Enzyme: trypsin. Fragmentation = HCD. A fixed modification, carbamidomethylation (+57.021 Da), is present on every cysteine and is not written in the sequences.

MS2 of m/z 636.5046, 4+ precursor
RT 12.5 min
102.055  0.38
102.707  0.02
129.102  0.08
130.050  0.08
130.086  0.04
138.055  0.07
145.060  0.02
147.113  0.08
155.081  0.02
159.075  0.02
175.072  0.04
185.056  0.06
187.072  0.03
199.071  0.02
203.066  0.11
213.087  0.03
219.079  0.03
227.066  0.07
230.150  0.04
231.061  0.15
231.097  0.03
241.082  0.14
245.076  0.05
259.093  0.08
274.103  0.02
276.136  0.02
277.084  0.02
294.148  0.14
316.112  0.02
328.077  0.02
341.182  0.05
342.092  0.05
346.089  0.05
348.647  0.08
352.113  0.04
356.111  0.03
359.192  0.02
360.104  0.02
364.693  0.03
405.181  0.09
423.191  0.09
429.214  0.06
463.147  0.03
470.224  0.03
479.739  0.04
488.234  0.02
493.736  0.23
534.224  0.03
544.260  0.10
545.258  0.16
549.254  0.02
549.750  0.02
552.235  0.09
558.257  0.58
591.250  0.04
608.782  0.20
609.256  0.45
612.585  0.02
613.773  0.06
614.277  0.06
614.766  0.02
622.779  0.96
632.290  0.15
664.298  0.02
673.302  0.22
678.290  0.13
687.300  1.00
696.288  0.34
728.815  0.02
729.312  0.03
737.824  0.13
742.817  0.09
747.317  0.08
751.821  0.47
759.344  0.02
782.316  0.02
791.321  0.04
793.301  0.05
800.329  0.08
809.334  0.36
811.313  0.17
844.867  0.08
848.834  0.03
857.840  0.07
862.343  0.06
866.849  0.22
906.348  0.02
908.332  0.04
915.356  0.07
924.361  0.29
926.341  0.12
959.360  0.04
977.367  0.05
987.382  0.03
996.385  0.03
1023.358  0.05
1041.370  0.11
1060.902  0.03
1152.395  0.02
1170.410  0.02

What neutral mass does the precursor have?
Neutral mass = 4 × (m/z − 1.00728) = 2541.989 Da.

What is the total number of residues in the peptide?
22 residues in total.

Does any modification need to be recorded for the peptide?
Yes, the peptide is modified: oxidation on M21.

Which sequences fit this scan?
ASRRGAEEEEEEEDDDSGEEM(ox)K
How sure: 99%
Alternative assignments: none found

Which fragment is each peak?
102.055 = Imm-E, 129.102 = y1-18, 130.086 = y1-17, 145.060 = internal SG, 147.113 = y1, 159.075 = b2, 175.072 = internal DS-28, 185.056 = internal DS-18, 187.072 = internal GE, 203.066 = internal DS, 227.066 = internal ED-18, 230.150 = y2-64, 231.061 = internal DD, 231.097 = internal EE-28, 241.082 = internal EE-18, 245.076 = internal ED, 259.093 = internal EE, 274.103 = internal SGE, 276.136 = y2-18, 277.084 = internal EM(ox), 294.148 = y2, 316.112 = internal GEE, 342.092 = internal EDD-18, 346.089 = internal DDD, 348.647 = y6^2+, 359.192 = y3-64, 360.104 = internal EDD, 364.693 = b7^2+, 405.181 = y3-18, 423.191 = y3, 429.214 = b8^2+, 463.147 = internal GEEM(ox), 488.234 = y4-64, 493.736 = b9^2+, 534.224 = y4-18, 545.258 = y5-64, 549.254 = b10-18^2+, 549.750 = b10-17^2+, 552.235 = y4, 558.257 = b10^2+, 591.250 = y5-18, 609.256 = y5, 613.773 = b11-18^2+, 614.277 = b11-18^2+ isotope, 622.779 = b11^2+, 632.290 = y6-64, 678.290 = b12-18^2+, 687.300 = b12^2+, 696.288 = y6, 742.817 = b13-18^2+, 747.317 = y7-64, 751.821 = b13^2+, 793.301 = y7-18, 800.329 = b14-18^2+, 809.334 = b14^2+, 811.313 = y7, 857.840 = b15-18^2+, 862.343 = y8-64, 866.849 = b15^2+, 915.356 = b16-18^2+, 924.361 = b16^2+, 926.341 = y8, 959.360 = b17-17^2+, 977.367 = y9-64, 987.382 = b18-18^2+, 996.385 = b18^2+, 1023.358 = y9-18, 1041.370 = y9, 1060.902 = b19^2+, 1152.395 = y10-18, 1170.410 = y10

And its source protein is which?
Dematin (DMTN, Q08495), residues 210 to 231.

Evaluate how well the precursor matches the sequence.
Using the theoretical m/z of 636.5044, one obtains an error of +0.3 ppm.

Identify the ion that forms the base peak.
m/z 687.300, ion b12^2+, the first 12 residues (ASRRGAEEEEEE), charge 2+.

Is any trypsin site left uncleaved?
The chain stayed uncut after R3 and R4, which makes 2.